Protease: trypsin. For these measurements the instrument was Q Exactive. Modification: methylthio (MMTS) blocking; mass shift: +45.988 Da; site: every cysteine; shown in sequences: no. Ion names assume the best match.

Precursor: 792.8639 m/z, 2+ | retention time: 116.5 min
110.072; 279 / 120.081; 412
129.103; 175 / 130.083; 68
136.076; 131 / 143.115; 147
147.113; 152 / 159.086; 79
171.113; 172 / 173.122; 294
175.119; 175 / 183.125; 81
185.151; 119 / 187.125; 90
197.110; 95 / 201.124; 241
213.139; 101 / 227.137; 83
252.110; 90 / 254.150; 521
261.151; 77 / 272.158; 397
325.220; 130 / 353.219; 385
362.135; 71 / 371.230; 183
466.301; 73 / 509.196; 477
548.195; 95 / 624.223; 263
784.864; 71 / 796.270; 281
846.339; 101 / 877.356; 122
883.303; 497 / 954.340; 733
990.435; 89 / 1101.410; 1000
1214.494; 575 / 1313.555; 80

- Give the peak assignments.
  y1 = 175.119, y5 = 509.196, y6 = 624.223, y8 = 796.270, y9 = 883.303, y10 = 954.340, y11 = 1101.410, y12 = 1214.494, y13 = 1313.555, b2 = 171.113, b3 = 272.158, b4 = 371.230, b3-H2O = 254.150, b4-H2O = 353.219, b5-H2O = 466.301, internal TV = 201.124, imm(F) = 120.081

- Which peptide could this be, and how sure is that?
  1. GLTVLFASGDDGAGCR: high